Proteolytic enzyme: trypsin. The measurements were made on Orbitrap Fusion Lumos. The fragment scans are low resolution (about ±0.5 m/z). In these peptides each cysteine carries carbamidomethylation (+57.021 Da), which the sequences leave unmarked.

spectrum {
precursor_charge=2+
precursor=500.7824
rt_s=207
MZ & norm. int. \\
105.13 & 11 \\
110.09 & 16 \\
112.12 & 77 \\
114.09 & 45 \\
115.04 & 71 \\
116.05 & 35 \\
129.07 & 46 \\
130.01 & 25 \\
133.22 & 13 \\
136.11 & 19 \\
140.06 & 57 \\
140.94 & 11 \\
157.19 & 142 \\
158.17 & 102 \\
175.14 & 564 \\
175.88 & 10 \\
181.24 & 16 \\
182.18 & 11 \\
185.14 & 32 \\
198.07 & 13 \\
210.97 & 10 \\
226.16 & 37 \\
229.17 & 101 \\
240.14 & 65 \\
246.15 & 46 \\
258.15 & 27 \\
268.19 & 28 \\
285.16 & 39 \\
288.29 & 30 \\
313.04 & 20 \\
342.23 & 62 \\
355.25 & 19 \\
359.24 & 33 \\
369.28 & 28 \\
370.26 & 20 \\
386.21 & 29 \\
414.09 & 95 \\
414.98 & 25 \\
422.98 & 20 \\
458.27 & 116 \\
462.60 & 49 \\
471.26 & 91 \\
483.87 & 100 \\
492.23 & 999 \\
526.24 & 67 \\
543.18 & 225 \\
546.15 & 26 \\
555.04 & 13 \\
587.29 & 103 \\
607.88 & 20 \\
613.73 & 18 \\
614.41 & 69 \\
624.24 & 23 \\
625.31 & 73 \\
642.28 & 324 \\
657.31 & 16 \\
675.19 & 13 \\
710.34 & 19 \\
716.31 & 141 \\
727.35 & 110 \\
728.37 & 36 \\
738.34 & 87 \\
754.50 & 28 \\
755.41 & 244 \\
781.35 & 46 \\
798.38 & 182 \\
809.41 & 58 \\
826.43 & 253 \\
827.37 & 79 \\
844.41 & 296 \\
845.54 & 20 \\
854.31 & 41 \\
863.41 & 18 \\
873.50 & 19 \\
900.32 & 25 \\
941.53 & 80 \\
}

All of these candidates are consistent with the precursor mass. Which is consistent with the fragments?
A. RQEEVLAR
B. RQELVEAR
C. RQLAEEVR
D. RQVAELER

Option A: RQEEVLAR. Ion types: b and y; matched: 15 for A, 10 for B, 8 for C and 8 for D.

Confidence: confident, 99%
Matched peaks:
- y1, 175.14
- y2, 246.15
- y3, 359.24
- y4, 458.27
- y5, 587.29
- y6, 716.31
- y7, 844.41
- b2, 285.16
- b3, 414.09
- b4, 543.18
- b5, 642.28
- b6, 755.41
- b7, 826.43
- y2-17, 229.17
- y3-17, 342.23
- b2-17, 268.19
- b4-17, 526.24
- b5-18, 624.24
- b5-17, 625.31
- b6-17, 738.34
- b7-17, 809.41
- a1, 129.07
- a3, 386.21
- a6, 727.35
- a7, 798.38
- prec-18^2, 492.23
- b3+i, 414.98
- y7+i, 845.54